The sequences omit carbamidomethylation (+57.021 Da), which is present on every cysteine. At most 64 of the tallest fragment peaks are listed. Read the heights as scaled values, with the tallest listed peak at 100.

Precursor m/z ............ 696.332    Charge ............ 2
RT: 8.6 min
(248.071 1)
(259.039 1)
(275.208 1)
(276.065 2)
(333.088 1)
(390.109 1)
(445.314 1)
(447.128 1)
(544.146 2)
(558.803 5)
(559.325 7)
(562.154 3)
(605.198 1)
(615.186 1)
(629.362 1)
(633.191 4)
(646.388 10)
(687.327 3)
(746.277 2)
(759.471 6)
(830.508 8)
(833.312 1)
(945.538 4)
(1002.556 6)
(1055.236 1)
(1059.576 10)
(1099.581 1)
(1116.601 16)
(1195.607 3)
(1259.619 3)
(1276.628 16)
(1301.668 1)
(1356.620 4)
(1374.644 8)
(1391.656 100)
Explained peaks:
248.071: a2
275.208: y2
276.065: b2
333.088: b3
390.109: b4
445.314: y4
447.128: b5
544.146: b6-H2O
558.803: y12++
562.154: b6
605.198: a7
615.186: b7-H2O
629.362: y6-NH3
633.191: b7
646.388: y6
687.327: precursor-H2O++
746.277: b8
759.471: y7
830.508: y8
833.312: b9
945.538: y9
1002.556: y10
1059.576: y11
1099.581: y12-NH3
1116.601: y12
1259.619: y13-NH3
1276.628: y13
1391.656: precursor
Top hit: DCGGGDALSNGIKK
Confidence in the match: very high
Could also be: none found
Theoretical neutral mass: 1390.6511 Da
Protein: Oxysterol-binding protein-related protein 1 (Osbpl1a, Q91XL9)
Taxon: Mus musculus

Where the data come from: This sample is of Mus musculus origin. Sample details: extract: BONCAT-labelled protein enrichment (DBCO beads). Digestion enzyme: trypsin. For these measurements the instrument was timsTOF Pro.